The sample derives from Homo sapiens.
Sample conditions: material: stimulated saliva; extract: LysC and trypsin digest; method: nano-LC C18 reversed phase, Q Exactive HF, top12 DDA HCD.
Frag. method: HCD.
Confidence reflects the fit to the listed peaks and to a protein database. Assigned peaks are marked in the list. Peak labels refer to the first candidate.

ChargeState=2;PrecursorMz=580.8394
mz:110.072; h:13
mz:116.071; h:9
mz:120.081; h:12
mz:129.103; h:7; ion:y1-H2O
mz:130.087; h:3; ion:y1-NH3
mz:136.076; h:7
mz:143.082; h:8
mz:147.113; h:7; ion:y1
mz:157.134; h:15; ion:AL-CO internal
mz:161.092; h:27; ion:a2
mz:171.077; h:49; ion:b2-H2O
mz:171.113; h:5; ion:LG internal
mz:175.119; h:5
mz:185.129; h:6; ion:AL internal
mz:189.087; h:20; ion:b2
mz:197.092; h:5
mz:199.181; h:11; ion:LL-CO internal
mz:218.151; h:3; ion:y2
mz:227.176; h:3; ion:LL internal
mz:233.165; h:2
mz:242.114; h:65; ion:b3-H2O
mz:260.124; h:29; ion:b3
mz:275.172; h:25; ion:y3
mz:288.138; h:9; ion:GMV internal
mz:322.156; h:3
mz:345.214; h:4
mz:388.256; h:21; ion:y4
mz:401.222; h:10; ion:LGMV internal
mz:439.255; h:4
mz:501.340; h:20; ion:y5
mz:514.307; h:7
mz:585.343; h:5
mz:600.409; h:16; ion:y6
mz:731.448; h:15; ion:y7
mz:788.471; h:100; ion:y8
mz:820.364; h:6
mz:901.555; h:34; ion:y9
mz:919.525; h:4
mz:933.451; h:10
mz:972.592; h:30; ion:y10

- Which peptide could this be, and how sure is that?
  - TSALGMVLLGAK, 0.99

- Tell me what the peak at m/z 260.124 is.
  For m/z 260.124, the assignment is b3: the first 3 residues (TSA), charge 1+.

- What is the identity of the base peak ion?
  At m/z 788.471: y8, corresponding to the last 8 residues (GMVLLGAK), charge 1+.